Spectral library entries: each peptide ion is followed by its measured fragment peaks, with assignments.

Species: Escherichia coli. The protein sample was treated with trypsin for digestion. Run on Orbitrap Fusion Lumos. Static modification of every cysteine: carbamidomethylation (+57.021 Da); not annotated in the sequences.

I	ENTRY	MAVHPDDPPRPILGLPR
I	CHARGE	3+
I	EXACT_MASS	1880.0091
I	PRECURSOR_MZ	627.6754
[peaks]
- (175.090 : 2) [a2]
- (175.119 : 1) [y1]
- (203.085 : 5) [b2]
- (209.140 : 2) [int VH-28]
- (235.119 : 1) [int HP]
- (237.135 : 4) [int VH]
- (255.145 : 3) [y2-17]
- (302.153 : 1) [b3]
- (308.171 : 1) [int AVH]
- (328.114 : 1) [int PDD]
- (336.167 : 2)
- (351.214 : 2) [int PPR]
- (394.190 : 1)
- (411.217 : 7) [a4]
- (439.212 : 10) [b4]
- (447.162 : 1)
- (461.303 : 2) [y8^2]
- (465.173 : 5) [int HPDD]
- (521.292 : 2)
- (521.625 : 2)
- (527.295 : 6) [y14^3]
- (549.842 : 4) [y10-17^2]
- (558.356 : 100) [y10^2]
- (564.242 : 1)
- (615.870 : 4) [y11^2]
- (673.382 : 1) [y12^2]
- (721.909 : 28) [y13^2]
- (765.499 : 5) [y7]
- (766.319 : 12) [b7]
- (790.439 : 6) [y14^2]
- (839.974 : 1) [y15^2]
- (844.539 : 1)
END
Confidence: 99%